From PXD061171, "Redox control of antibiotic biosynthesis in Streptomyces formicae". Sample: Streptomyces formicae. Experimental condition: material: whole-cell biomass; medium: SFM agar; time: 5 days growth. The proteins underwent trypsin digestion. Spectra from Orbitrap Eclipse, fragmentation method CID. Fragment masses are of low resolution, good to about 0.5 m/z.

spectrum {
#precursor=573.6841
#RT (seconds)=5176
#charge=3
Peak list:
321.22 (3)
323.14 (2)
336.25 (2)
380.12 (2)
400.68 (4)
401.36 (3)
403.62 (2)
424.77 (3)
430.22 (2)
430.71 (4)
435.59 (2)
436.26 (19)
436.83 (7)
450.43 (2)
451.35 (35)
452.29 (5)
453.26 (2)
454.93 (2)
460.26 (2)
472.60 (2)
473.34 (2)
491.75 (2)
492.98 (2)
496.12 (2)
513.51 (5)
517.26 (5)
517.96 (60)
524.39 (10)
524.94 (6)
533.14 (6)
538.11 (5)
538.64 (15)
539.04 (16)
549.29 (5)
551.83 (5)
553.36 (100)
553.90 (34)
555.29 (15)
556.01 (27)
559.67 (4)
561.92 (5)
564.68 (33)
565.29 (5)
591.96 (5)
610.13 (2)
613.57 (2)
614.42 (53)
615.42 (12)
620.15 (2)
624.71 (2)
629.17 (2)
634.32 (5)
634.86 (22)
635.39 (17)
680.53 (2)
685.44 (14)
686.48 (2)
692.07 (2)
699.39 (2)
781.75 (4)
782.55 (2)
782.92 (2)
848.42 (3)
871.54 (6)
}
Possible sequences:
  [+304.2071]-LPTIAAYAYK[+304.2071] [high]
Bond coverage: 5 of 9 | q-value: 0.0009 | Observed mass: 1718.030 Da
Peaks accounted for: 451.35 y1+ | 614.42 y2+ | 685.44 y3+ | 848.42 y4+ | 460.26 y5++ | 871.54 b6+ | 436.26 b6++ | 517.96 b7++ | 553.36 b8++ | 634.86 b9++ | 452.29 y1+ isotope | 615.42 y2+ isotope | 686.48 y3+ isotope